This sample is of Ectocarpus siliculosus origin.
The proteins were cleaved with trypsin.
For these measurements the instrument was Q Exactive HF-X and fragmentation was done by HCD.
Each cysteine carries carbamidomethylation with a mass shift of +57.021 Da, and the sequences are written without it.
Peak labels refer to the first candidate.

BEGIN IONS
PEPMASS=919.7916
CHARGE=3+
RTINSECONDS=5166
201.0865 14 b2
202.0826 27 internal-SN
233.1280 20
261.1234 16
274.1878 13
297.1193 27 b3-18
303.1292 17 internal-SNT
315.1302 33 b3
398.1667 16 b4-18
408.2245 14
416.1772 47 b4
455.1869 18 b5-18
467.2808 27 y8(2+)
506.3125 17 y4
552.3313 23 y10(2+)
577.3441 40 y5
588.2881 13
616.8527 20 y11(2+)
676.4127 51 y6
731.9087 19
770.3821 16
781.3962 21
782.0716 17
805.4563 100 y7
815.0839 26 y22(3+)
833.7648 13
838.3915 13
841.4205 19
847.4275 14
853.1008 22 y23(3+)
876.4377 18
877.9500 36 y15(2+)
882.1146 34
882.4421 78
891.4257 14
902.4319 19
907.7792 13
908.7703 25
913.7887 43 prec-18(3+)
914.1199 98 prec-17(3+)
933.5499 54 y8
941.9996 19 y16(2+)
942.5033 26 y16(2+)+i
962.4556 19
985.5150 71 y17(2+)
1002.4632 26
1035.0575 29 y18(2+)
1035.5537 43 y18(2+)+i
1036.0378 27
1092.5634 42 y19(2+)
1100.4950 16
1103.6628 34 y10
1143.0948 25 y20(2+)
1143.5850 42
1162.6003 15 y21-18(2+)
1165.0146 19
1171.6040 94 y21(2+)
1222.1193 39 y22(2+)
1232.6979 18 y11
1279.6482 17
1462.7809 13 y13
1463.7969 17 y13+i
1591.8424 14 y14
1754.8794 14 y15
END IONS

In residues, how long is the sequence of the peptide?
25 residues.

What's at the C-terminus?
R (arginine).

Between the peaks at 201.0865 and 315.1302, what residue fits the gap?
Gap 114.0437: asparagine (N), residue mass 114.0429.

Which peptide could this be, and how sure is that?
[Acetyl]-ASNTGTDVSKYETEEGLKEVAAFLR (0.99)